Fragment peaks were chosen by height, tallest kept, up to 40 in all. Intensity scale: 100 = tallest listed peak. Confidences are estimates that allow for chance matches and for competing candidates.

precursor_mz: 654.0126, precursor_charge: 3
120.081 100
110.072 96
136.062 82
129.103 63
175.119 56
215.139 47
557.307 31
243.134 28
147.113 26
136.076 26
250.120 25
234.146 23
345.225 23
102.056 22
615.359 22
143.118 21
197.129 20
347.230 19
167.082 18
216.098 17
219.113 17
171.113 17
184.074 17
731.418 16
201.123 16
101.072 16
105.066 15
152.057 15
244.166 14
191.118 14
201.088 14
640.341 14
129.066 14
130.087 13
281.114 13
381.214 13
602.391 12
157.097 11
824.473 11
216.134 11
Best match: EIVGAASSSQADLEAAILSK (highly likely, 90%)
PTMs: none
Molecular formula: C83H142N22O32
Mass error: -0.0 ppm
Taxon: Neurospora crassa
Order not fixed by the main ion series: E1-I2, V3-E14, A15-I17
Fragment ions: imm. Q (101.072), a1 (102.056), y1-H2O (129.103), y1-NH3 (130.087), y1 (147.113), a2 (215.139), y2-H2O (216.134), y2 (234.146), b2 (243.134), y3 (347.230), b4-H2O (381.214), y6 (602.391)

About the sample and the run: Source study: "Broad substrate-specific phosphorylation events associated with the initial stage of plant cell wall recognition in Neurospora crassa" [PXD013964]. The sample was obtained from Neurospora crassa. The sample: strain: FGSC 2489; genotype: wild type; medium: Vogel's salts, pre-grown on 2% sucrose; treatment: glucomannodextrins; dose: 2 mM; time: 2 minute; extract: IMAC phosphopeptide enrichment. Proteins were subjected to digestion with trypsin. Acquired on Q Exactive.